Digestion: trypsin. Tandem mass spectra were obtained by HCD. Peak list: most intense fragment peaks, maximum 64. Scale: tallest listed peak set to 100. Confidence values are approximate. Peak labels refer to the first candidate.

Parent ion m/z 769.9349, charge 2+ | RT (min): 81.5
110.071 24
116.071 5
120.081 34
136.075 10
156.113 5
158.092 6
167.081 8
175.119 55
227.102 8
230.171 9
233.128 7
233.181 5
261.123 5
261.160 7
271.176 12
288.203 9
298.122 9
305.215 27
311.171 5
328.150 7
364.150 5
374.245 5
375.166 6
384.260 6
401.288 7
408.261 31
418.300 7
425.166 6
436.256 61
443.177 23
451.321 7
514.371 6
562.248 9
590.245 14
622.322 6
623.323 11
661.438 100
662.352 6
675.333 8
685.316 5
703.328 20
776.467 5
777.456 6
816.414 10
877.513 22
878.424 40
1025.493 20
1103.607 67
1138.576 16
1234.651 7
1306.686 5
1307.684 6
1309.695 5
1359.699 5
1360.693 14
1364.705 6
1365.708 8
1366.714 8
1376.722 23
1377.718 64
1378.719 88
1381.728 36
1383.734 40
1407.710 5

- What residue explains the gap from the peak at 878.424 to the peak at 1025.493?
  That is a gap of 147.069, so it matches phenylalanine (F) (residue mass 147.068).

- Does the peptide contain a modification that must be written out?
  Yes, specifically a TMTpro tag on the N-terminus.

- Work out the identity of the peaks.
  175.12: y1+
288.20: y2+
401.29: y3+
514.37: y4+
661.44: y5+
776.47: y6+
877.51: y7+
1103.61: y9+
436.26: b1+
662.35: b3+
878.42: b5+
1025.49: b6+
1138.58: b7+
158.09: y1-NH3+
271.18: y2-NH3+
384.26: y3-NH3+
408.26: a1+
227.10: int PE
261.16: int FL
328.15: int PET
364.15: int TDF
374.25: int FLI
443.18: int PETD
590.25: int PETDF
703.33: int PETDFL
120.08: imm(F)
305.22: tag ion

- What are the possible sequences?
    (+304.21)-MPETDFLIIR (0.99)

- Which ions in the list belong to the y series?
  y1, y2, y3, y4, y5, y6, y7 and y9.